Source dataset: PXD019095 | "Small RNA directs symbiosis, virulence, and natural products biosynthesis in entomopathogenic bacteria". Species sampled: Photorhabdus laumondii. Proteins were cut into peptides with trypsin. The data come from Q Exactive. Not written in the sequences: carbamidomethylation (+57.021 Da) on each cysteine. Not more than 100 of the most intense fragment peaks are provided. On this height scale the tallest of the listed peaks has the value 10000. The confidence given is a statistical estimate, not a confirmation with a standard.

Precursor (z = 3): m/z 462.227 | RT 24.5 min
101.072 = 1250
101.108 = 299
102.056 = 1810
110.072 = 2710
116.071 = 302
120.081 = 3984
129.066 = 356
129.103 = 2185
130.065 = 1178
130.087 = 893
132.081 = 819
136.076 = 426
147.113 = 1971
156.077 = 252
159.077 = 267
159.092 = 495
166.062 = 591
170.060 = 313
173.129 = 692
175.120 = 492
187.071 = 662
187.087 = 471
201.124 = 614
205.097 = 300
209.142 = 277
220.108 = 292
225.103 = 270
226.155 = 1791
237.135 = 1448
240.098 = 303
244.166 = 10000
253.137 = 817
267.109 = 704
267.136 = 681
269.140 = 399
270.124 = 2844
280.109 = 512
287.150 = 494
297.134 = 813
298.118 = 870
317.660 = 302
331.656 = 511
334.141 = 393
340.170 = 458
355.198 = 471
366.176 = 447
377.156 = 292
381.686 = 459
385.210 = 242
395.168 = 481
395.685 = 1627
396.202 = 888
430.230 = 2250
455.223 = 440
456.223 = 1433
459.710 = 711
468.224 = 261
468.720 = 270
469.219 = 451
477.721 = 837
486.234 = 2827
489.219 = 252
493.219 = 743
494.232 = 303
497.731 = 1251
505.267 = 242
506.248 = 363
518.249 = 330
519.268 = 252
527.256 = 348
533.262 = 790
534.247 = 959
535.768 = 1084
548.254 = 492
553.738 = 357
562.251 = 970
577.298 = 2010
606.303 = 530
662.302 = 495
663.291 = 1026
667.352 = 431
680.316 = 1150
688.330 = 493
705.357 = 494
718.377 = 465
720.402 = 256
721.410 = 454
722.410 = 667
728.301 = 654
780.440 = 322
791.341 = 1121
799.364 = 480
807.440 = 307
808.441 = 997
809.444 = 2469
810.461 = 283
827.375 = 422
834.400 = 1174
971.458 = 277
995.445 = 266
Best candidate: QWVHEQFGEPK
Chance of being right: 0.99
Could also be: none close
Modified residues: none
Molecular formula: C64H89N17O18
Calculated mass: 1383.6571 Da
Backbone bonds with an ion: 8 of 10
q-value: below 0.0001
Protein match: Pyocin immunity protein (GPY51_13230, A0A6L9JPM1)
Position in protein: 92-102
Measured neutral mass: 1383.659 Da
Residues the ladder does not order: Q1-W2, G8-E9
Peaks accounted for:
a1 101.072
K immonium 101.108
E immonium 102.056
H immonium 110.072
F immonium 120.081
y1-H2O 129.103
y1-NH3 130.087
y1 147.113
GE-CO internal 159.077
W immonium 159.092
GE internal 187.071
FG internal 205.097
VH-CO internal 209.142
y2-H2O 226.155
VH internal 237.135
y2 244.166
HE internal 267.109
b4-H2O 2+ 267.136
a2 287.150
b2-H2O 297.134
b2-NH3 298.118
b5-H2O 2+ 331.656
FGE internal 334.141
y3-H2O 355.198
VHE internal 366.176
HEQ-H2O internal 377.156
HEQ internal 395.168
b6-H2O 2+ 395.685
b3-H2O 396.202
y4 430.230
precursor-H2O 3+ 456.223
b7-H2O 2+ 469.219
y8-NH3 2+ 477.721
y8 2+ 486.234
VHEQ internal 494.232
b8-H2O 2+ 497.731
y9-NH3 2+ 527.256
b4-H2O 533.262
b4-NH3 534.247
y9 2+ 535.768
b9-H2O 2+ 562.251
y5 577.298
b5-H2O 662.302
b5-NH3 663.291
b5 680.316
y6-NH3 688.330
y6 705.357
b6-NH3 791.341
y7 834.400
y8 971.458
b8-NH3 995.445